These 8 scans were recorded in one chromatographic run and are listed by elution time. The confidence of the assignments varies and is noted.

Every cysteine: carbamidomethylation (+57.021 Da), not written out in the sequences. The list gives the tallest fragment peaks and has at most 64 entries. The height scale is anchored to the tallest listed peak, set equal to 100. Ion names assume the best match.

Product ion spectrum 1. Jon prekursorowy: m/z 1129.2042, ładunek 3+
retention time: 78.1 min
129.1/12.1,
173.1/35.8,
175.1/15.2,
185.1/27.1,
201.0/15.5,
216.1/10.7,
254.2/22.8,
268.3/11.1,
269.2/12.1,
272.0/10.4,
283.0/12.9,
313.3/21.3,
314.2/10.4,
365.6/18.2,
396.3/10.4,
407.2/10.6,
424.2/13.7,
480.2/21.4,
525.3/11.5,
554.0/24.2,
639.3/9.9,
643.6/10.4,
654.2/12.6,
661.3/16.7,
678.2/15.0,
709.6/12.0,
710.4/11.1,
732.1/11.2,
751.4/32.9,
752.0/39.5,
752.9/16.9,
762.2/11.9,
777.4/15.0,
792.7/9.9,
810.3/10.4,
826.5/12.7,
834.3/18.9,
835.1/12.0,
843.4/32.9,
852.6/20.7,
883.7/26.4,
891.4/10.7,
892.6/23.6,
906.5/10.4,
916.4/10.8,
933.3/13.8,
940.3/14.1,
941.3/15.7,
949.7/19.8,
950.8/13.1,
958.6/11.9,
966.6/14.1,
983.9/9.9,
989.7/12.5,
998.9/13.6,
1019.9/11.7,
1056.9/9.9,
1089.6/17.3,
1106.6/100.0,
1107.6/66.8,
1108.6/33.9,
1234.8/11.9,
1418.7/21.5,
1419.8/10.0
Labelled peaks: 173.1 is a2; 175.1 is y1; 201.0 is b2; 639.3 is b6 or y17+++; 661.3 is y11++; 777.4 is y21+++; 792.7 is b16-H3PO4++; 852.6 is y15++; 916.4 is y25+++; 958.6 is y17++; 983.9 is b20-H3PO4++; 1106.6 is y9; 1107.6 is y9 13C; 1418.7 is y12; 1419.8 is y12 13C
Interpretation: SLPS(+79.97)SSTTNTNSNVPDPSTPSKPNLEVNHQR
Confidence: very low
Other possibilities: SLPSS(+79.97)STTNTNSNVPDPSTPSKPNLEVNHQR - very low; SLPSSS(+79.97)TTNTNSNVPDPSTPSKPNLEVNHQR - very low; S(+79.97)LPSSSTTNTNSNVPDPSTPSKPNLEVNHQR - very low

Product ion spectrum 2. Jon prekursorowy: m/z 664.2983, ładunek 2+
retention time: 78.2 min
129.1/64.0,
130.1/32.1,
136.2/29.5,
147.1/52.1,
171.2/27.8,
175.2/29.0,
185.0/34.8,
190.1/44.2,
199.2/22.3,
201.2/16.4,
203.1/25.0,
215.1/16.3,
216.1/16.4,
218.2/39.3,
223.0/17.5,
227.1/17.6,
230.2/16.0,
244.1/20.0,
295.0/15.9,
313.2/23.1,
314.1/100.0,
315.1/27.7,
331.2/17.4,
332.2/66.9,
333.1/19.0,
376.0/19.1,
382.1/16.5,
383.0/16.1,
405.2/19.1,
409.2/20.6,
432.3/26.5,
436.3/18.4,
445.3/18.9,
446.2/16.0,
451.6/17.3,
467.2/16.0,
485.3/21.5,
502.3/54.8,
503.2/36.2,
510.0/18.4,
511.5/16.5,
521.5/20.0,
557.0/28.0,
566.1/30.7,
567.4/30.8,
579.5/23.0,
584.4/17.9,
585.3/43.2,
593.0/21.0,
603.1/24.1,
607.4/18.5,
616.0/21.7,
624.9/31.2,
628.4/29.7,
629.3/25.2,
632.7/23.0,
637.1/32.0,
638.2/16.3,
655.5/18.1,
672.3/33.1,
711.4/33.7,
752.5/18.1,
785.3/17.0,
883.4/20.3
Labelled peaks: 129.1 is y1-H2O; 147.1 is y1; 175.2 is a2; 185.0 is b2-H2O; 203.1 is b2; 314.1 is b3-H2O; 332.2 is b3; 405.2 is y4; 445.3 is b4; 485.3 is y5-NH3; 502.3 is y5; 585.3 is y6-H3PO4; 655.5 is precursor-H2O++; 672.3 is y7-H3PO4; 785.3 is y8-H3PO4; 883.4 is y8
Interpretation: DSEIIST(+79.97)PNGSK
Confidence: high
Monoisotopic mass: 1326.5704 Da
Mass error: +8.7 ppm
Order taken from the database: D1-S2, I5-T7, N9-S11

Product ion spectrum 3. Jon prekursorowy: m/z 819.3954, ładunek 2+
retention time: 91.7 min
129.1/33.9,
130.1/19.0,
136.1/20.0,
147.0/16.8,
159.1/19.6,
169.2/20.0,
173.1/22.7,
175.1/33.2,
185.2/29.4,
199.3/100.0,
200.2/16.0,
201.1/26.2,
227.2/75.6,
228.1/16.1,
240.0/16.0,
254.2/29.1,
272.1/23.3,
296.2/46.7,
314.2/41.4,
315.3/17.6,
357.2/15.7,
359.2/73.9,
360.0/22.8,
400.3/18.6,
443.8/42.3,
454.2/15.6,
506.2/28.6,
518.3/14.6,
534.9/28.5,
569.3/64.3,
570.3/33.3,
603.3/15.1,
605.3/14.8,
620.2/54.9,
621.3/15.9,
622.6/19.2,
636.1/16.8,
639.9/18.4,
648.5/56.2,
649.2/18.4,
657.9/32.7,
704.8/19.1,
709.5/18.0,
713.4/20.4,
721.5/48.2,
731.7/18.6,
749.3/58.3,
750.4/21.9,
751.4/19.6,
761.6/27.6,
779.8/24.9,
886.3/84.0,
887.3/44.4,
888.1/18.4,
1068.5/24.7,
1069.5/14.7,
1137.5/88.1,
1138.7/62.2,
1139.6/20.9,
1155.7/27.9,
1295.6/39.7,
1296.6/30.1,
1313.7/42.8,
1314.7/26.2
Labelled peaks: 175.1 is y1; 199.3 is a2; 227.2 is b2; 296.2 is b3-H2O; 314.2 is b3; 357.2 is a4; 359.2 is y3; 360.0 is y3 13C; 443.8 is y7++; 454.2 is b5-H2O; 506.2 is y4; 534.9 is y9-H3PO4++; 603.3 is y5-NH3; 620.2 is y5; 621.3 is y5 13C; 639.9 is b12-H3PO4++; 749.3 is y6; 750.4 is y6 13C; 886.3 is y7; 887.3 is y7 13C; 1068.5 is y9-H3PO4; 1069.5 is y9-H3PO4 13C; 1155.7 is y10-H3PO4; 1313.7 is y12-H3PO4; 1314.7 is y12-H3PO4 13C
Interpretation: ILSASS(+79.97)IHENFPSR
Confidence: low
Other possibilities: ILSAS(+79.97)SIHENFPSR - very low; ILS(+79.97)ASSIHENFPSR - very low

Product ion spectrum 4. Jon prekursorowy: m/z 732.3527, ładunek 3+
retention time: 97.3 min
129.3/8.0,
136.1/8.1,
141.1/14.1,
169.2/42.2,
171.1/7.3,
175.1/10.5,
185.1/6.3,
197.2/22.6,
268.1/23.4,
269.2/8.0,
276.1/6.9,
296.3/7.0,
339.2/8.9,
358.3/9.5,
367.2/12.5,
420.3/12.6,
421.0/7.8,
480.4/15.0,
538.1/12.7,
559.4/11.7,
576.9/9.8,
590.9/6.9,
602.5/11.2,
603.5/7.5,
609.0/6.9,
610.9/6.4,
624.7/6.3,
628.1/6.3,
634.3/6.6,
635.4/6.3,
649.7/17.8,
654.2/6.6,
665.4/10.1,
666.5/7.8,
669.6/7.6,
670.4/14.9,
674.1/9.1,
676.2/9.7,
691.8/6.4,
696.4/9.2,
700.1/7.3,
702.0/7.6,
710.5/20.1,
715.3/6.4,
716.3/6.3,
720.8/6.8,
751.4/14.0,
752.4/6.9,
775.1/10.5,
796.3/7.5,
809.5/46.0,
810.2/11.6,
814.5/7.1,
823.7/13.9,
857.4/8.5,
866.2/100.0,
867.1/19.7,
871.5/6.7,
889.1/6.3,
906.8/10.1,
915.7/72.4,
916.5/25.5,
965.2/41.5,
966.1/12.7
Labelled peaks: 141.1 is a2; 169.2 is b2; 175.1 is y1; 268.1 is b3; 276.1 is y2; 339.2 is a4; 358.3 is y6++; 367.2 is b4; 480.4 is b5; 538.1 is y9++; 559.4 is y5; 602.5 is y10++; 634.3 is b12-H3PO4++; 691.8 is b13-H3PO4++; 710.5 is y12++; 715.3 is y6; 775.1 is y13++; 809.5 is y14-H3PO4++; 866.2 is y15-H3PO4++; 915.7 is y16-H3PO4++
Interpretation: APVVIS(+79.97)ESEEDEDRVAITR
Confidence: fairly high
Other possibilities: APVVISES(+79.97)EEDEDRVAITR - very low
Monoisotopic mass: 2194.0155 Da
Mass error: +9.5 ppm
Order taken from the database: A1-P2, S8-E9, D11-D13, V15-I17

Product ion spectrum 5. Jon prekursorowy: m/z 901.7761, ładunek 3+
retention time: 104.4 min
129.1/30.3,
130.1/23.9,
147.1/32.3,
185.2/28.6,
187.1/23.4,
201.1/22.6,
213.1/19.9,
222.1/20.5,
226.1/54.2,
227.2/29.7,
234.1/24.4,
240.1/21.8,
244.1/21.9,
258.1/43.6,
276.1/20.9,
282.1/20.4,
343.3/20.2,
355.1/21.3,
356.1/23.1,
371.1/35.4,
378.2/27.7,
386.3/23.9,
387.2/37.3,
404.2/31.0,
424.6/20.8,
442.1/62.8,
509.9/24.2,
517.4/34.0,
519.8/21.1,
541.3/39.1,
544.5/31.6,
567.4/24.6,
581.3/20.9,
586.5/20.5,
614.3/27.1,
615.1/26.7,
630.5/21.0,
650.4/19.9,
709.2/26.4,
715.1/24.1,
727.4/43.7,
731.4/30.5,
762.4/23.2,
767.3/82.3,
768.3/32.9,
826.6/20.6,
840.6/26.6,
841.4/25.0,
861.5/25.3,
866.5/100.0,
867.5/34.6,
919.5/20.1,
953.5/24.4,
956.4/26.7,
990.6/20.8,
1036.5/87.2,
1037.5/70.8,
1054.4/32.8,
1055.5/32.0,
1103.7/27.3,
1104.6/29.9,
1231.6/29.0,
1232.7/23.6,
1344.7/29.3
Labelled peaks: 129.1 is y1-H2O; 147.1 is y1; 187.1 is b2; 234.1 is y2; 282.1 is b3-H2O; 371.1 is y3; 387.2 is b4; 442.1 is y4; 614.3 is y6; 709.2 is y7-H2O; 727.4 is y7; 840.6 is y8; 866.5 is b8; 867.5 is b8 13C; 919.5 is y17++; 1036.5 is b19-H2O++ or y10-H2O; 1054.4 is y10
Interpretation: VSLSSPKS(+79.97)PQENDTVVDILGDAHSK
Confidence: low
Other possibilities: VSLSS(+79.97)PKSPQENDTVVDILGDAHSK - low; VSLS(+79.97)SPKSPQENDTVVDILGDAHSK - very low

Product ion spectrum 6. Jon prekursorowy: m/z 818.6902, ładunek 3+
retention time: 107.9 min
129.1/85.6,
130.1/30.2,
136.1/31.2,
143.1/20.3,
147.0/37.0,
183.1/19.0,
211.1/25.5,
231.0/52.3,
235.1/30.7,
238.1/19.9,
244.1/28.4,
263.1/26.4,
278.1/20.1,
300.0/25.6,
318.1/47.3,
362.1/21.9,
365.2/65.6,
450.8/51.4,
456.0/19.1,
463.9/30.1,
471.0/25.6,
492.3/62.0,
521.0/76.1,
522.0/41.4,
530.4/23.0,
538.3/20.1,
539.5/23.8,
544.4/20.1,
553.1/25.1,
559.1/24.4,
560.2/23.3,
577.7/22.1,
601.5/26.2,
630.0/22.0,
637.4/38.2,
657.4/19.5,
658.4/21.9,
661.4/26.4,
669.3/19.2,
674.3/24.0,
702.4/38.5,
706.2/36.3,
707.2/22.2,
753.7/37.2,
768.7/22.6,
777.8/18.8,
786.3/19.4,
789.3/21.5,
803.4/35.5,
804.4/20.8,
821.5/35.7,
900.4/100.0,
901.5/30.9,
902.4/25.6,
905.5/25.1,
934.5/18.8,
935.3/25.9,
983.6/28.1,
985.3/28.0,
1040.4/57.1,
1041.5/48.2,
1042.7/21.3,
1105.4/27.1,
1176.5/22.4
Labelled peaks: 129.1 is y1-H2O; 147.0 is y1; 183.1 is y3++; 231.0 is b2; 278.1 is y2; 300.0 is b3-H2O; 318.1 is b3; 365.2 is y3; 450.8 is y8++; 463.9 is y4; 492.3 is y9-H3PO4++; 521.0 is y10-H3PO4++; 553.1 is b10-H3PO4++; 702.4 is y6; 706.2 is b6; 768.7 is y14-H3PO4++ or b13-H2O++; 777.8 is b13++ or b14-H3PO4++; 803.4 is y7; 804.4 is y7 13C; 821.5 is b7; 900.4 is y8; 901.5 is y8 13C; 935.3 is b8; 983.6 is y9-H3PO4; 1040.4 is b19-H3PO4++ or y10-H3PO4; 1105.4 is b20-H3PO4++ or b10-H3PO4
Interpretation: DDSIKFDNS(+79.97)TLGT(+79.97)PTTHVSMK
Confidence: medium
Other possibilities: DDSIKFDNST(+79.97)LGT(+79.97)PTTHVSMK - very low

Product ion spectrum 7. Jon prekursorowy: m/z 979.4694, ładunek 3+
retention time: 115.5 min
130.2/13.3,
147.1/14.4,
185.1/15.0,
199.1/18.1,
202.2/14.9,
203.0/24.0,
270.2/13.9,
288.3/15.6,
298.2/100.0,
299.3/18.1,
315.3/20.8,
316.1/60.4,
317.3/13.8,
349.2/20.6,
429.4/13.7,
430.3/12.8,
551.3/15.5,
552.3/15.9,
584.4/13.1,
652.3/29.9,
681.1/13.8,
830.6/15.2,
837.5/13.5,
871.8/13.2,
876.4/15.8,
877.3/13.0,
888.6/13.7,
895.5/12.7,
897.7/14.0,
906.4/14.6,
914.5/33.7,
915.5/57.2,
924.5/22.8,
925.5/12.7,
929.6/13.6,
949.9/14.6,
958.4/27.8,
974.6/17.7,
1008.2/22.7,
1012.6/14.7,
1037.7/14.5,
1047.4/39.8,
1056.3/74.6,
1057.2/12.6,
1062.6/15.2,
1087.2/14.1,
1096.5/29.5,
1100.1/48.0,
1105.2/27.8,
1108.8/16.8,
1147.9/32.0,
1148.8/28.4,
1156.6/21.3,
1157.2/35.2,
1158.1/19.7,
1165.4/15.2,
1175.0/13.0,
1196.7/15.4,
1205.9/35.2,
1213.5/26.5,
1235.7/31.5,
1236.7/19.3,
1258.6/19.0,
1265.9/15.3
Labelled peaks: 147.1 is y1; 185.1 is b2-H2O; 203.0 is b2; 298.2 is b3-H2O; 316.1 is b3; 349.2 is y3; 551.3 is y5; 652.3 is y6; 837.5 is y8; 895.5 is b9-H2O; 924.5 is y9; 925.5 is y9 13C; 1012.6 is y18++; 1056.3 is y19++; 1096.5 is y20-H2O++; 1205.9 is y23-H3PO4++; 1235.7 is y12; 1236.7 is y12 13C
Interpretation: DSIINSPVSGRQS(+79.97)IS(+79.97)PTLSNATTTTTK
Confidence: low
Other possibilities: DSIINSPVS(+79.97)GRQSIS(+79.97)PTLSNATTTTTK - very low; DSIINS(+79.97)PVSGRQSIS(+79.97)PTLSNATTTTTK - very low

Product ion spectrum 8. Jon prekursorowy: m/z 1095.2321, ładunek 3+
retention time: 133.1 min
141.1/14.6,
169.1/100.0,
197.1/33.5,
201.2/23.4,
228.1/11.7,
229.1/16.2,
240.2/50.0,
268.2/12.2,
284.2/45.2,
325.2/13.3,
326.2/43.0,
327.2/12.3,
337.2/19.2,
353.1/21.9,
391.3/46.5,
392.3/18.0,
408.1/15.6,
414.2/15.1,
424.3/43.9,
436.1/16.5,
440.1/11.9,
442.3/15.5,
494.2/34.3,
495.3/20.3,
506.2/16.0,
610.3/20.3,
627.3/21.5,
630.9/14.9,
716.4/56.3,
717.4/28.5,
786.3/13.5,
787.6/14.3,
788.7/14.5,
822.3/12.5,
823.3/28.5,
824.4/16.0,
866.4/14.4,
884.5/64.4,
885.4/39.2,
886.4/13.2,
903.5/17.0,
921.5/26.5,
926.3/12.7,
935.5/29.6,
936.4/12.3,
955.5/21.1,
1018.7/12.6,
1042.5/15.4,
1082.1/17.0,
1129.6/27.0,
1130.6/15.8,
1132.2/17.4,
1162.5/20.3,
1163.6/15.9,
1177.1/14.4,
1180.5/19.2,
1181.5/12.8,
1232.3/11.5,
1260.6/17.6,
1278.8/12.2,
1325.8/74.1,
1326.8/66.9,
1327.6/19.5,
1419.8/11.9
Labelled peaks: 201.2 is a2; 229.1 is b2; 391.3 is y3; 506.2 is y4; 716.4 is y6; 717.4 is y6 13C; 786.3 is y16++; 787.6 is y7; 884.5 is y8; 885.4 is y8 13C; 903.5 is b8-NH3; 935.5 is b19-H2O++; 955.5 is y9; 1042.5 is y10; 1129.6 is y11; 1130.6 is y11 13C; 1162.5 is b11-NH3; 1163.6 is b11-NH3 13C; 1260.6 is b12-H2O; 1278.8 is b12; 1325.8 is y13; 1326.8 is y13 13C; 1419.8 is b15-H3PO4
Interpretation: DLEPVKT(+79.97)GGTTVPAAPVSSAPVSSAPAPLDPFK
Confidence: low
Other possibilities: DLEPVKTGGT(+79.97)TVPAAPVSSAPVSSAPAPLDPFK - very low; DLEPVKTGGTT(+79.97)VPAAPVSSAPVSSAPAPLDPFK - very low

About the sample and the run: In terms of species, the sample is from Saccharomyces cerevisiae. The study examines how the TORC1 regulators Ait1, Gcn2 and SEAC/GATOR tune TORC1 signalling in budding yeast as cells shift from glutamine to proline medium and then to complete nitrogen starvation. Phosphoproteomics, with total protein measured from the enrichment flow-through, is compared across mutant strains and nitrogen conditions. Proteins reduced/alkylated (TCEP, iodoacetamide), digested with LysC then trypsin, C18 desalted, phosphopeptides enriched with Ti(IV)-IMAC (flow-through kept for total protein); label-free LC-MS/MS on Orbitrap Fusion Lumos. enzyme=trypsin. Instrument | Orbitrap Fusion Lumos. Fragment tolerance: 0.5 m/z.